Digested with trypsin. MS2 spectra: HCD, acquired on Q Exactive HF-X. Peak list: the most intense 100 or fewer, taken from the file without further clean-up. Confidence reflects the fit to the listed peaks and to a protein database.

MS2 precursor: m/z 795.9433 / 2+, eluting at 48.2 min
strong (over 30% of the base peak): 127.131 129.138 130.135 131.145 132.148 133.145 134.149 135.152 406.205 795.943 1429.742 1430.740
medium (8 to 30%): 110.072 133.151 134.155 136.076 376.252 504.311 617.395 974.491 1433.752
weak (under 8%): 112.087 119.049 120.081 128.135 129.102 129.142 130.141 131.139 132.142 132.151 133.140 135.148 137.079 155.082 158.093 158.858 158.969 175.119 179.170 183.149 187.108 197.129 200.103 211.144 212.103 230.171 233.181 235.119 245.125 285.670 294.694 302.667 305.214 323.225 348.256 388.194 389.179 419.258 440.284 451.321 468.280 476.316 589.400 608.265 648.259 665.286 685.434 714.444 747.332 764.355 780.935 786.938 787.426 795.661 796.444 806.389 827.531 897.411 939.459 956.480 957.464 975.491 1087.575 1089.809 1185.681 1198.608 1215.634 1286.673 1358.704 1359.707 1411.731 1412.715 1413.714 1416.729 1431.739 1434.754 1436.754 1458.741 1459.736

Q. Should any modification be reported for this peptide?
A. Modified: yes (a TMTpro tag on the N-terminus and deamidation on N9).

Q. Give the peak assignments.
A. y1 +R at 175.119, y4 +GSS at 406.205, y6 +SN(+0.98) at 608.265, y7 +G at 665.286, y8 +V at 764.355, y10 +PI at 974.491, y11 +I at 1087.575, y12 +Q at 1215.634, b1 +(+304.21)-A at 376.252, b2 +Q at 504.311, b3 +I at 617.395, b4 +P at 714.444, b5 +I at 827.531, b9 at 1185.681, y1-NH3 at 158.093, y2-NH3 at 245.125, y4-H2O at 388.194, y4-NH3 at 389.179, y7-NH3 at 648.259, y8-NH3 at 747.332, y10-H2O at 956.480, y10-NH3 at 957.464, y12-NH3 at 1198.608, a1 at 348.256, a2 at 476.316, a3 at 589.400, parent-H2O^2+ at 786.938, parent-NH3^2+ at 787.426, parent^2+ at 795.943, int(IP-CO) at 183.149, int(IP) at 211.144, imm. R-NH3 at 112.087, tag ion at 305.214, reporter at 127.131, reporter at 128.135, reporter at 129.138, reporter at 129.142, reporter at 130.135, reporter at 130.141, reporter at 131.139, reporter at 131.145, reporter at 132.142, reporter at 132.148, reporter at 132.151, reporter at 133.140, reporter at 133.145, reporter at 133.151, reporter at 134.149, reporter at 134.155, reporter at 135.148, reporter at 135.152, parent^2+ isotope at 796.444, y10 isotope at 975.491

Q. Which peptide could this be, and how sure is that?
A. (+304.21)-AQIPIVGSN(+0.98)GSSR (confidence 0.99)

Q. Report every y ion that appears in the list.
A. y1, y4, y6, y7, y8, y10, y11 and y12.

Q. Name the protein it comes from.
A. Sodium- and chloride-dependent glycine transporter 1 (Slc6a9, P28571), residues 674 to 686.